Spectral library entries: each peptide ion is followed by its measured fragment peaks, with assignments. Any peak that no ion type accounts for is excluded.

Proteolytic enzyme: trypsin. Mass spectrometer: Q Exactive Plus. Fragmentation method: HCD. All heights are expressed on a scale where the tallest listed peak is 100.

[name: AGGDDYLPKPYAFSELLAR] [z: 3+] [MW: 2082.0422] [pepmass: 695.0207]
	mass=175.118;height=34 [y1]
	mass=186.087;height=20 [b3]
	mass=226.154;height=92 [internal-PK]
	mass=230.077;height=18 [internal-GGD]
	mass=233.128;height=33 [internal-PY-CO]
	mass=235.106;height=14 [internal-YA]
	mass=246.155;height=12 [y2]
	mass=251.101;height=18 [internal-DY-CO]
	mass=261.123;height=26 [internal-PY]
	mass=279.096;height=12 [internal-DY]
	mass=288.081;height=17 [internal-GDD]
	mass=301.113;height=17 [b4]
	mass=332.160;height=25 [internal-PYA]
	mass=345.103;height=17 [internal-GGDD]
	mass=359.238;height=14 [y3]
	mass=398.131;height=15 [b5-H2O]
	mass=472.323;height=22 [y4]
	mass=557.307;height=13 [internal-PKPYA]
	mass=601.367;height=15 [y5]
	mass=688.397;height=44 [y6]
	mass=835.466;height=31 [y7]
	mass=906.503;height=28 [y8]
	mass=1069.568;height=12 [y9]
	mass=1166.618;height=100 [y10]
	mass=1391.768;height=33 [y12]
Estimated probability: 99%

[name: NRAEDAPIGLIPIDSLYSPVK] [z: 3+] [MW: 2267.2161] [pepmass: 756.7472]
	mass=169.133;height=15 [internal-PV-CO]
	mass=171.113;height=8 [internal-IG]
	mass=173.129;height=9 [internal-SL-CO]
	mass=183.149;height=100 [internal-PI-CO]
	mass=185.092;height=11 [internal-SP]
	mass=187.071;height=9 [internal-DA]
	mass=197.128;height=16 [internal-PV]
	mass=201.123;height=11 [internal-SL]
	mass=211.144;height=35 [internal-PI]
	mass=268.166;height=19 [internal-PIG]
	mass=326.172;height=36 [internal-PID]
	mass=343.234;height=44 [y3]
	mass=377.678;height=21 [b7 2+]
	mass=413.204;height=20 [internal-PIDS]
	mass=430.266;height=33 [y4]
	mass=526.289;height=9 [internal-PIDSL]
	mass=586.257;height=40 [b5]
	mass=593.335;height=15 [y5]
	mass=657.296;height=48 [b6]
	mass=793.451;height=12 [y7]
	mass=908.471;height=17 [y8]
	mass=924.452;height=68 [b9]
	mass=1009.544;height=21 [a10]
	mass=1037.536;height=38 [b10]
	mass=1118.609;height=49 [y10]
	mass=1122.630;height=12 [a11]
	mass=1150.611;height=8 [b11]
Estimated probability: 99%

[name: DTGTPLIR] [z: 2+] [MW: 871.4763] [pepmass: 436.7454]
	mass=70.066;height=43 [imm(P)]
	mass=74.060;height=41 [imm(T)]
	mass=86.097;height=95 [imm(L/I)]
	mass=88.039;height=22 [a1]
	mass=131.081;height=6 [internal-TG-CO]
	mass=159.077;height=11 [internal-TG]
	mass=175.118;height=58 [y1]
	mass=183.148;height=23 [internal-PL-CO]
	mass=189.087;height=72 [a2]
	mass=199.071;height=34 [b2-H2O]
	mass=211.142;height=9 [internal-PL]
	mass=217.081;height=42 [b2]
	mass=249.673;height=13 [y4 2+]
	mass=256.093;height=22 [b3-H2O]
	mass=271.175;height=7 [y2-NH3]
	mass=274.103;height=6 [b3]
	mass=288.201;height=8 [y2]
	mass=481.314;height=10 [y4-NH3]
	mass=498.338;height=100 [y4]
	mass=638.395;height=7 [y6-H2O]
	mass=656.408;height=43 [y6]
Estimated probability: 95%

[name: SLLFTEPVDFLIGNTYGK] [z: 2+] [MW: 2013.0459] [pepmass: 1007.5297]
	mass=169.133;height=17 [internal-PV-CO]
	mass=173.128;height=68 [a2]
	mass=197.128;height=8 [internal-PV]
	mass=201.123;height=100 [b2]
	mass=204.134;height=19 [y2]
	mass=227.175;height=7 [internal-LL]
	mass=231.114;height=20 [internal-FT-H2O]
	mass=233.164;height=21 [internal-LF-CO]
	mass=249.123;height=13 [internal-FT]
	mass=261.159;height=18 [internal-LF]
	mass=263.102;height=6 [internal-DF]
	mass=273.119;height=8 [internal-GNT]
	mass=296.195;height=10 [b3-H2O]
	mass=312.155;height=43 [internal-PVD]
	mass=314.207;height=51 [b3]
	mass=344.197;height=15 [internal-LFT-H2O]
	mass=362.207;height=8 [internal-LFT]
	mass=367.197;height=17 [y3]
	mass=376.185;height=9 [internal-DFL]
	mass=459.223;height=21 [internal-PVDF]
	mass=468.244;height=10 [y4]
	mass=544.312;height=13 [b5-H2O]
	mass=572.307;height=24 [internal-PVDFL]
	mass=582.286;height=9 [y5]
	mass=639.308;height=53 [y6]
	mass=685.395;height=7 [internal-PVDFLI]
	mass=752.392;height=27 [y7]
	mass=865.479;height=11 [y8]
	mass=1012.544;height=11 [y9]
	mass=1127.573;height=10 [y10]
	mass=1323.691;height=43 [y12]
	mass=1553.777;height=11 [y14]
Estimated probability: 99%